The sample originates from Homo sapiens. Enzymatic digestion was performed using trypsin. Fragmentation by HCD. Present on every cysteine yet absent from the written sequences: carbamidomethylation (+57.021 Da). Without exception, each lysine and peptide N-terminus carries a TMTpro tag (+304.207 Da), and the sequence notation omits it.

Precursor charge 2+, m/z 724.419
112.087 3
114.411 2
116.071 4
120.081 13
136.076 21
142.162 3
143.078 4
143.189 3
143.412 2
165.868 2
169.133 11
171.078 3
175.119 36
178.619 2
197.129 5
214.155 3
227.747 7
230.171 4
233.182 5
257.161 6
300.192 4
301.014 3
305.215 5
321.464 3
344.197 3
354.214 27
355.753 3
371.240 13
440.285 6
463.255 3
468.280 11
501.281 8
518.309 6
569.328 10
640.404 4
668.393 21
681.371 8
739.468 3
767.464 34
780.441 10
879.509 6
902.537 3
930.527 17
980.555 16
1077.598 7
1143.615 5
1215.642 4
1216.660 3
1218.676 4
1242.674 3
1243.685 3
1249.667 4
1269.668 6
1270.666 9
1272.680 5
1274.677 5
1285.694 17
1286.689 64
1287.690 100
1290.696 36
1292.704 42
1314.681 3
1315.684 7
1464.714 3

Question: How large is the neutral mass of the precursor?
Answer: The value is 1446.823 Da, the product of (m/z − 1.00728) and 2.

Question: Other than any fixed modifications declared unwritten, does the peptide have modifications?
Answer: No modifications to list.

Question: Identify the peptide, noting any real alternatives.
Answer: YTVVYFPVR
How sure: 99%
Also possible: none found

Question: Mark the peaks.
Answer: imm(R-NH3) 112.087, imm(F) 120.081, imm(Y) 136.076, int. PV-CO 169.133, y1 175.119, int. PV 197.129, y2-NH3 257.161, int. TVV 300.192, whole tag 305.215, int. FPV 344.197, y3-NH3 354.214, y3 371.240, a1 440.285, int. TVVY 463.255, b1 468.280, y4-NH3 501.281, y4 518.309, b2 569.328, a3 640.404, b3 668.393, y5 681.371, a4 739.468, b4 767.464, y6 780.441, y7 879.509, a5 902.537, b5 930.527, y8 980.555, b6 1077.598

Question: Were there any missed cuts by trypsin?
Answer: Zero missed sites.